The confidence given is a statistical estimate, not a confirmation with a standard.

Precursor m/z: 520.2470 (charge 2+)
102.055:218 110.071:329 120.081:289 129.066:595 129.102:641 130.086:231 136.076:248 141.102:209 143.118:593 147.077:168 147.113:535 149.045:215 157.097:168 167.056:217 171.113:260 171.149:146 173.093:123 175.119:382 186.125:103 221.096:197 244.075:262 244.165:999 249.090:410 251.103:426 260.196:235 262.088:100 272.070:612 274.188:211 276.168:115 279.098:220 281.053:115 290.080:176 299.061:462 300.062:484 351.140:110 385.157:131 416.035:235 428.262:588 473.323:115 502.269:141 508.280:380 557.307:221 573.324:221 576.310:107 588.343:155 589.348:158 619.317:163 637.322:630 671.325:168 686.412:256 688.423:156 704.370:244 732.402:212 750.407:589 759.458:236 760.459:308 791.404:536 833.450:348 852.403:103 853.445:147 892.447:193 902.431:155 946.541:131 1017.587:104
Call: M(ox)TSFEPGVR
Assignment confidence: confident, 99%
Modifications: oxidation on M1
Chemical formula: C44H70N12O15S
Calculated monoisotopic mass: 1038.4804 Da
Precursor mass error: -0.9 ppm
Matched intensity: 19%
Cleavages seen: 7 of 8
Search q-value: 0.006
Interpreted peaks:
mz,ion
102.06,Imm-E
120.08,Imm-F
175.12,y1
221.10,a2
249.09,b2
274.19,y2
428.26,y4
557.31,y5
704.37,y6
791.40,y7
892.45,y8
Looks chimeric with: AVVNGTAITSGDVAKR, charge 3, m/z 520.29; its peaks: b2 171.11, y4 473.32, y5 588.34, y7 732.40, y8 833.45

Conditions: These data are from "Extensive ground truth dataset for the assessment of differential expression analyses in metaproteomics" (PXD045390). Proteolysis was carried out with trypsin. MS instrument: Orbitrap Exploris 480 | fragmentation: HCD.